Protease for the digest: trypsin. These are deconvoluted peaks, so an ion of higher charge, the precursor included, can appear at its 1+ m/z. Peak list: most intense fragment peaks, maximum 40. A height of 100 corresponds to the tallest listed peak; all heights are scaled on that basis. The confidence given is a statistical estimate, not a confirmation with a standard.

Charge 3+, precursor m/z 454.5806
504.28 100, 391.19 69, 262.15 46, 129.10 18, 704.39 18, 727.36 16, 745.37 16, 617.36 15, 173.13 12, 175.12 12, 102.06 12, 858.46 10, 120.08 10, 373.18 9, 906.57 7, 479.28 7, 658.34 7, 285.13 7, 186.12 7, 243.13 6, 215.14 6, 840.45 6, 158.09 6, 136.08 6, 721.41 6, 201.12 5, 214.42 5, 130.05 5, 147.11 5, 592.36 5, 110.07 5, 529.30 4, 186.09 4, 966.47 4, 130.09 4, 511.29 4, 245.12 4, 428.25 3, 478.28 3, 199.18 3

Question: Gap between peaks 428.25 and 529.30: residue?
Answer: It works out to 101.05, which fits threonine (T) (residue mass 101.05).

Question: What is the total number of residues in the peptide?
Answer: 12 residues in total.

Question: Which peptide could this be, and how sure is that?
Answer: GKLETESLLESR (98%)

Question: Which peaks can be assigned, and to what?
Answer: 175.12: y1, 262.15: y2, 391.19: y3, 504.28: y4, 617.36: y5, 704.39: y6, 186.12: b2, 428.25: b4, 529.30: b5, 658.34: b6, 745.37: b7, 858.46: b8, 158.09: y1-17, 245.12: y2-17, 373.18: y3-18, 511.29: b5-18, 727.36: b7-18, 840.45: b8-18, 173.13: int(SL-28), 201.12: int(SL), 215.14: int(LE-28), 243.13: int(LE), 102.06: immonium E

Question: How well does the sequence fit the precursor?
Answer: By calculation the m/z is 454.5805, which means an error of +0.1 ppm.